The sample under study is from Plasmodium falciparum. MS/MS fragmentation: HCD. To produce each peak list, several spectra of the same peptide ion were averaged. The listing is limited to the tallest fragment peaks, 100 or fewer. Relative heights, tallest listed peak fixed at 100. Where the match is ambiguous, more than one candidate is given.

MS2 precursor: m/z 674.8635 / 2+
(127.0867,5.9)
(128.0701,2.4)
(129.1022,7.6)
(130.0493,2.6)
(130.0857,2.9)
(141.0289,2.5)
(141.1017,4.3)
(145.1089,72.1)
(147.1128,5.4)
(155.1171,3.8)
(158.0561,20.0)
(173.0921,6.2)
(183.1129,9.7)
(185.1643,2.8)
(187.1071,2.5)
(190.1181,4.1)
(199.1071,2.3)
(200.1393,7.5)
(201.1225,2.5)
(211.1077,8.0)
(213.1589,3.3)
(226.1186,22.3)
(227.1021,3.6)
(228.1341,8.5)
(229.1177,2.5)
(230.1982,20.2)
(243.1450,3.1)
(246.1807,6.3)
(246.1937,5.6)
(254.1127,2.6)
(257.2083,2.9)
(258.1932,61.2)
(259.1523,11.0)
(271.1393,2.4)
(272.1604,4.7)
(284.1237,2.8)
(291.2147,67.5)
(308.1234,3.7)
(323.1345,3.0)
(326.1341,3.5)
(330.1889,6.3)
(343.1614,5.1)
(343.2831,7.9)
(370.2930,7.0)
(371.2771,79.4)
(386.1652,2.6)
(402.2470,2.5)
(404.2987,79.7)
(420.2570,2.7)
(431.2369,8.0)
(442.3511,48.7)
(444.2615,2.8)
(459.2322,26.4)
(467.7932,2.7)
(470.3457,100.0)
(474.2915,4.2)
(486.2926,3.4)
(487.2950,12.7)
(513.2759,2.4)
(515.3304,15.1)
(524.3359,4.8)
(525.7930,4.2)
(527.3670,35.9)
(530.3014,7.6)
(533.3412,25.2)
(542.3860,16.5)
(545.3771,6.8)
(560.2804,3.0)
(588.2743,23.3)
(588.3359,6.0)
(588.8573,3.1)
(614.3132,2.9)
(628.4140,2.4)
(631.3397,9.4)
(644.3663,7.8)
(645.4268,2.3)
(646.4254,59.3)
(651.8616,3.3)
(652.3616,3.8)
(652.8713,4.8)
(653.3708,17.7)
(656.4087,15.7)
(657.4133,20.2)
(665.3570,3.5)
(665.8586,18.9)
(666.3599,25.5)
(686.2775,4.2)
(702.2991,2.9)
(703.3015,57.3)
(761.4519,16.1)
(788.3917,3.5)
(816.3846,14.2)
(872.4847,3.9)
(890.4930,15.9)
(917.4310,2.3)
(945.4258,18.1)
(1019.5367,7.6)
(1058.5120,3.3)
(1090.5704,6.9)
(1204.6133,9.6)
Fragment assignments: 145.1089 is cleaved tag; 259.1523 is b1+; 291.2147 is y1+; 330.1889 is b2+; 404.2987 is y2+; 431.2369 is a3+; 459.2322 is b3+; 515.3304 is y3-H2O+; 533.3412 is y3+; 560.2804 is a4+; 588.2743 is b4+; 628.4140 is y4-H2O+; 646.4254 is y4+; 665.8586 is prec-H2O++; 666.3599 is prec-H2O++ isotope; 686.2775 is b5-NH3+; 703.3015 is b5+; 761.4519 is y5+; 788.3917 is a6+; 816.3846 is b6+; 872.4847 is y6-H2O+; 890.4930 is y6+; 917.4310 is a7+; 945.4258 is b7+; 1019.5367 is y7+; 1058.5120 is b8+; 1090.5704 is y8+
Possible identities:
1. (+144.10)-NAEEDLELK(+144.10) (0.99)
Intensity explained: 45%
Stretches of unproven order: none